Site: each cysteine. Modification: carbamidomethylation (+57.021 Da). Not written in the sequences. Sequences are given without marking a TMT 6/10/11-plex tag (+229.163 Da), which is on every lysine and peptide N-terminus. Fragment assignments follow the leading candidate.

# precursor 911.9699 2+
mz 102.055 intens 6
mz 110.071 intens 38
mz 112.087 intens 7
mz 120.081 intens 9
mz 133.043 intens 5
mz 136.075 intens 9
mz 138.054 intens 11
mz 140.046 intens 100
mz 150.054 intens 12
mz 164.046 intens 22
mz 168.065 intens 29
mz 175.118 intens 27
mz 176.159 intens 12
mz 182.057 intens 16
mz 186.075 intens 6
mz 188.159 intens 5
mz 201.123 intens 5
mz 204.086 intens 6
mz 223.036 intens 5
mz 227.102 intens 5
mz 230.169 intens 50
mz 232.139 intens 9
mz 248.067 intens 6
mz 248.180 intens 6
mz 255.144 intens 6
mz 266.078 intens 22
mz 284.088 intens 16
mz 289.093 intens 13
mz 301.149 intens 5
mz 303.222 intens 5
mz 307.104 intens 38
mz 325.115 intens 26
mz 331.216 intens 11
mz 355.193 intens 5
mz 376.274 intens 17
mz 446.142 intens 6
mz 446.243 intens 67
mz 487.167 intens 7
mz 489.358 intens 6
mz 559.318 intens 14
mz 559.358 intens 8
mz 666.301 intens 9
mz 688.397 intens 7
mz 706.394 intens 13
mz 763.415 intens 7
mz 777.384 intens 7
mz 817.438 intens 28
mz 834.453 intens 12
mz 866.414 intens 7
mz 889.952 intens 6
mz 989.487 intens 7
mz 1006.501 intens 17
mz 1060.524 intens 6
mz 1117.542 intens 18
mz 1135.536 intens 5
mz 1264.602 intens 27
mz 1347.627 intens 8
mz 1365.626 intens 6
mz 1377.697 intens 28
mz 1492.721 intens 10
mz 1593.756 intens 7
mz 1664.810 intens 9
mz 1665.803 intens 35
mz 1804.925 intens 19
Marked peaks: 102.06: E immonium; 112.09: R-NH3 immonium; 120.08: F immonium; 175.12: y1; 230.17: intact tag; 232.14: y2; 303.22: a1; 331.22: b1; 446.24: b2; 559.36: y5; 688.40: y6; 706.39: b4; 763.42: b5; 817.44: y7; 834.45: b6; 989.49: y9; 1006.50: b8; 1060.52: y10; 1117.54: y11; 1135.54: b9; 1347.63: b11-H2O; 1365.63: b11; 1377.70: y13; 1492.72: y14
Putative peptide: TDIFGAGDEETIIGR, very high
Mods: only the fixed ones
Intensity explained: 38%
Backbone bonds with an ion: 11 of 14
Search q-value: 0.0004
From protein: Splicing factor 3A subunit 1 (NEMVEDRAFT_v1g233857, A7RES3)
Location: 451-465

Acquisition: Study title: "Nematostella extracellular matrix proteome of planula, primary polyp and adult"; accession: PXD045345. Sample source (organism): Nematostella vectensis. Conditions of this sample: material: decellularized mesoglea (extracellular matrix). The digest was prepared with trypsin. Acquisition was done on Q Exactive.